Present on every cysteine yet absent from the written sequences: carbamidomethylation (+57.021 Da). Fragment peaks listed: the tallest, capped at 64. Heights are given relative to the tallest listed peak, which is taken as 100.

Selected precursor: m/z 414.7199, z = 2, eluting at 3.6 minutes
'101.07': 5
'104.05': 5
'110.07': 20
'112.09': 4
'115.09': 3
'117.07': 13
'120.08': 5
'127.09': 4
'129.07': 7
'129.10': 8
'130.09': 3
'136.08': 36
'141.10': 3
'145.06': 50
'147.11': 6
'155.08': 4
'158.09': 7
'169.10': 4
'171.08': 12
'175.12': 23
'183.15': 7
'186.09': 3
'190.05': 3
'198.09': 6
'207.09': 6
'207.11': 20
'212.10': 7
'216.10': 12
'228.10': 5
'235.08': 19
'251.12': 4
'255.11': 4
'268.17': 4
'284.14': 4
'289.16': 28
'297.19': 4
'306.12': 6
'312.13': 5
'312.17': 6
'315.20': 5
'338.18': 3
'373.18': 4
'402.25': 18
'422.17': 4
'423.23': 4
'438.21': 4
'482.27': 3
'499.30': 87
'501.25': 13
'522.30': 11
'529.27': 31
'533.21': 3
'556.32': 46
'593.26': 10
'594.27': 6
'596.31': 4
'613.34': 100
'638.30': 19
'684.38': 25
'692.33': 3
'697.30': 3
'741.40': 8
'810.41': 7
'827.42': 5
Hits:
1. SGAGGPLGGR - 0.99
Cleavages seen: 8 of 9
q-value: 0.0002
Neutral mass: 827.425 Da
Marked peaks:
'101.07': 5 (int(GA-28))
'104.05': 5 (?)
'110.07': 20 (?)
'112.09': 4 (Imm-R-17)
'115.09': 3 (?)
'117.07': 13 (a2)
'120.08': 5 (?)
'127.09': 4 (int(GP-28))
'129.07': 7 (int(GA))
'129.10': 8 (?)
'130.09': 3 (?)
'136.08': 36 (?)
'141.10': 3 (?)
'145.06': 50 (b2)
'147.11': 6 (?)
'155.08': 4 (int(GP))
'158.09': 7 (y1-17)
'169.10': 4 (?)
'171.08': 12 (?)
'175.12': 23 (y1)
'183.15': 7 (?)
'186.09': 3 (int(GAG))
'190.05': 3 (?)
'198.09': 6 (b3-18)
'207.09': 6 (?)
'207.11': 20 (?)
'212.10': 7 (int(GGP))
'216.10': 12 (b3)
'228.10': 5 (?)
'235.08': 19 (?)
'251.12': 4 (?)
'255.11': 4 (b4-18)
'268.17': 4 (int(GPL))
'284.14': 4 (?)
'289.16': 28 (y3)
'297.19': 4 (?)
'306.12': 6 (?)
'312.13': 5 (b5-18)
'312.17': 6 (?)
'315.20': 5 (?)
'338.18': 3 (?)
'373.18': 4 (?)
'402.25': 18 (y4)
'422.17': 4 (?)
'423.23': 4 (?)
'438.21': 4 (?)
'482.27': 3 (y5-17)
'499.30': 87 (y5)
'501.25': 13 (?)
'522.30': 11 (?)
'529.27': 31 (?)
'533.21': 3 (?)
'556.32': 46 (y6)
'593.26': 10 (?)
'594.27': 6 (?)
'596.31': 4 (y7-17)
'613.34': 100 (y7)
'638.30': 19 (?)
'684.38': 25 (y8)
'692.33': 3 (?)
'697.30': 3 (?)
'741.40': 8 (y9)
'810.41': 7 (?)
'827.42': 5 (?)

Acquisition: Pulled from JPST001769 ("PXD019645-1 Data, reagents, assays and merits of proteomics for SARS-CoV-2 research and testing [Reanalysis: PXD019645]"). Digestion: trypsin. Note that the instrument was Orbitrap Fusion Lumos.